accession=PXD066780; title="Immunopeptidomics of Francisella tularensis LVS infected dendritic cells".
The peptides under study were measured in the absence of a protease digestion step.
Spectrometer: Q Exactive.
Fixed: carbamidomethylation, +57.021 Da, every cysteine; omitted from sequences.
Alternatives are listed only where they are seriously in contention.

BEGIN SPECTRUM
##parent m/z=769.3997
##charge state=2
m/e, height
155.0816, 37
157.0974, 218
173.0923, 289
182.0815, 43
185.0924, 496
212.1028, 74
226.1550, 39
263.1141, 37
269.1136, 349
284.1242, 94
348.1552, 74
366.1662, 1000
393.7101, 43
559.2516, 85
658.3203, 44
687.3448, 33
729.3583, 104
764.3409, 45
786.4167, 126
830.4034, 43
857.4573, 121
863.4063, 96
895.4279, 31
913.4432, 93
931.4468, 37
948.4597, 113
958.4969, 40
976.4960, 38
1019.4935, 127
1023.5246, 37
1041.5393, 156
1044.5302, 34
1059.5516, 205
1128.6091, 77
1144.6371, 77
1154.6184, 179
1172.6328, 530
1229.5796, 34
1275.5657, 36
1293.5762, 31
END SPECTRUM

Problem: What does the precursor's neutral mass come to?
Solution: 1536.785 Da; that is (m/z − 1.00728) times 2.

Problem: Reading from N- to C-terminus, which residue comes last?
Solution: Residue: tyrosine (Y).

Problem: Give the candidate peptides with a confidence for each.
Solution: KPPSYNVATTLPSY (99%)

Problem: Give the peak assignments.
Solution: [(155.0816, "int(AT-H2O)"), (157.0974, "int(PS-CO)"), (173.0923, "int(AT)"), (182.0815, "y1+"), (185.0924, "int(PS)"), (226.1550, "b2+"), (269.1136, "y2+"), (348.1552, "y3-H2O+"), (366.1662, "y3+"), (393.7101, "b7++"), (559.2516, "int(PPSYN)"), (658.3203, "int(PPSYNV)"), (687.3448, "b6+"), (786.4167, "b7+"), (857.4573, "b8+"), (948.4597, "y9-NH3+"), (958.4969, "b9+"), (1041.5393, "b10-H2O+"), (1059.5516, "b10+"), (1144.6371, "a11+"), (1154.6184, "b11-H2O+"), (1172.6328, "b11+")]

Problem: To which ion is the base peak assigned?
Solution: m/z 366.1662, ion y3+, the last 3 residues (PSY), charge 1+.